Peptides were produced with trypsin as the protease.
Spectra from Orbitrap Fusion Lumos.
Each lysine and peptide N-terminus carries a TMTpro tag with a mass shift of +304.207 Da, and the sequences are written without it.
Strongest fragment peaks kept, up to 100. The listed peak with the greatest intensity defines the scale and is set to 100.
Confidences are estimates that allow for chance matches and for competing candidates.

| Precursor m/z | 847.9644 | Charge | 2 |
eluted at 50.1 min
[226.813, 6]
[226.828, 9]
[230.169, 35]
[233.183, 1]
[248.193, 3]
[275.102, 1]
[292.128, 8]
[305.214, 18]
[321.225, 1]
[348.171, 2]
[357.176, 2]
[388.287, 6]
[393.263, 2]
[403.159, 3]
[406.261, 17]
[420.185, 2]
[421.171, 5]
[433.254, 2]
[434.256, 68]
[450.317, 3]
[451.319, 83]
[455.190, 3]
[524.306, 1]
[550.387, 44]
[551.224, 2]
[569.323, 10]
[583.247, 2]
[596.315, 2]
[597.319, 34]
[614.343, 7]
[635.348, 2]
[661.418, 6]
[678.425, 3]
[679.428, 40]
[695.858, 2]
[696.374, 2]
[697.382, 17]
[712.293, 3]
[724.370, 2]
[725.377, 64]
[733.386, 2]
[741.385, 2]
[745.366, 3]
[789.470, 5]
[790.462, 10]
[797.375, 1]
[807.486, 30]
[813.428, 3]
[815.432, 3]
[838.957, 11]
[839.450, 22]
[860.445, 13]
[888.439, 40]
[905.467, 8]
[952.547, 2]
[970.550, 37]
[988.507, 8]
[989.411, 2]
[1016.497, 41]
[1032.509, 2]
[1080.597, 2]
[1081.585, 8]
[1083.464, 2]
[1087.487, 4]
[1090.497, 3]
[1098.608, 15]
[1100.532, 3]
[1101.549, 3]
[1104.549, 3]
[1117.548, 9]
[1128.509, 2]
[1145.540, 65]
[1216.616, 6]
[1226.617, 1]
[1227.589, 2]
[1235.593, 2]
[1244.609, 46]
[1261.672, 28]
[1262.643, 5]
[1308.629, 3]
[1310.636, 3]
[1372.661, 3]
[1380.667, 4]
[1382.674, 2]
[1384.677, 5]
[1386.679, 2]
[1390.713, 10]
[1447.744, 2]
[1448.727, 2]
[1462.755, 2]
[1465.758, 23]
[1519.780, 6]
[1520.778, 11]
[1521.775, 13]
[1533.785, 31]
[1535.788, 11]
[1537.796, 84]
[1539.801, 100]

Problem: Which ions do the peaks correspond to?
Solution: y1 +K 451.32, y2 +V 550.39, y3 +E 679.43, y4 +Q 807.49, y5 +Y 970.55, y6 +Q 1098.61, y7 +Y 1261.67, b1 +E 434.26, b2 +Y 597.32, b3 +Q 725.38, b4 +Y 888.44, b5 +Q 1016.50, b6 +E 1145.54, b7 +V 1244.61, y3-18 661.42, y4-18 789.47, y4-17 790.46, y5-18 952.55, y6-18 1080.60, y6-17 1081.59, b6-17 1128.51, b7-17 1227.59, a1 406.26, a2 569.32, a3 697.38, a4 860.45, a5 988.51, a6 1117.55, a7 1216.62, prec-18(2+) 838.96, prec-17(2+) 839.45, internal-YQ 292.13, internal-QEV 357.18, internal-YQE-18 403.16, internal-QYQ 420.19, internal-YQE 421.17, internal-YQY 455.19, internal-YQYQ 583.25, tag ion 305.21

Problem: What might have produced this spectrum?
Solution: EYQYQEVK
Match probability: 0.99
Could also be: none in contention

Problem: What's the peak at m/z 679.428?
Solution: The peak at m/z 679.428 is y3: the last 3 residues (EVK), charge 1+.

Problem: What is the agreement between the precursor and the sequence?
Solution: The mass error is -1.8 ppm, as the calculated m/z is 847.9659.